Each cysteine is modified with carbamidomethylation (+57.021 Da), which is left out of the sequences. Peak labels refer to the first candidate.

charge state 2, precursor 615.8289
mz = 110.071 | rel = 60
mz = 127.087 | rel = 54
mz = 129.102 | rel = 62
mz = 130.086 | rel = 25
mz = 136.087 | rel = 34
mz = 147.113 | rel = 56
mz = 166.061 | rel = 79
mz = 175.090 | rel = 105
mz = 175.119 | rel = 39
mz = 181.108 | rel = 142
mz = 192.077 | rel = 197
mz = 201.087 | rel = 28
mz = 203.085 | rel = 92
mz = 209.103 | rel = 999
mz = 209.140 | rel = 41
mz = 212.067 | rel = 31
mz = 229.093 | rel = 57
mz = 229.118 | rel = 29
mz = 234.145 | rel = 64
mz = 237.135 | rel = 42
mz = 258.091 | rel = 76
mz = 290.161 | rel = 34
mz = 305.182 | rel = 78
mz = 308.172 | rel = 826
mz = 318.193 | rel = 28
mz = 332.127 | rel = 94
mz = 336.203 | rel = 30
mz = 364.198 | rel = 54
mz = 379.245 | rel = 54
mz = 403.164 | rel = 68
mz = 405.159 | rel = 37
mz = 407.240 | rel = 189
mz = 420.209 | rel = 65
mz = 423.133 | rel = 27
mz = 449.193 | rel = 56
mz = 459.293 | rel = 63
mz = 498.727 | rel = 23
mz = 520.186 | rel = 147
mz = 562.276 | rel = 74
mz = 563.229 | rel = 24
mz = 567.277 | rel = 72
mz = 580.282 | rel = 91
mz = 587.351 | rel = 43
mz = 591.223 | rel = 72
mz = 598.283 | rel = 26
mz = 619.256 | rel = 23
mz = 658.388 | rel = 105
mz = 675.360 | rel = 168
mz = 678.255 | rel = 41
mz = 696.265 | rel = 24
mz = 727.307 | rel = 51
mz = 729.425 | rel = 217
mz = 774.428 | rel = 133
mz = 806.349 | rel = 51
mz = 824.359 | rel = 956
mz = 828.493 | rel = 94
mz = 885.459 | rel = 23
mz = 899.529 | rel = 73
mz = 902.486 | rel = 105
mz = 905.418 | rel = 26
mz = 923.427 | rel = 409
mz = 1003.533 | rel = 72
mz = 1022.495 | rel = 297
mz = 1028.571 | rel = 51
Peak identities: y1 = 147.113; y4 = 459.293; y5 = 587.351; y6 = 658.388; y7 = 729.425; y8 = 828.493; y9 = 899.529; y10 = 1028.571; b2 = 203.085; b3 = 332.127; b4 = 403.164; y1-H2O = 129.102; y1-NH3 = 130.086; a2 = 175.090
Sequences that fit:
1) AMEAVAAQGK[Propionyl]AK (40%)

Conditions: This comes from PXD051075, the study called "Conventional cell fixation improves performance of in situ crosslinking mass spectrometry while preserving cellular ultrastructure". The study covers Escherichia coli and Homo sapiens. Live, formaldehyde-fixed or fixed+permeabilized A549 cells labeled with 1 mM NHS ester for 30 min, Tris-quenched, formaldehyde reversed by boiling, SP3 cleanup, trypsin digest, C18 ZipTip; nanoLC C18 50 cm, Orbitrap Eclipse DDA stepped HCD. enzyme=trypsin. How were the spectra acquired? On Orbitrap Eclipse, using HCD.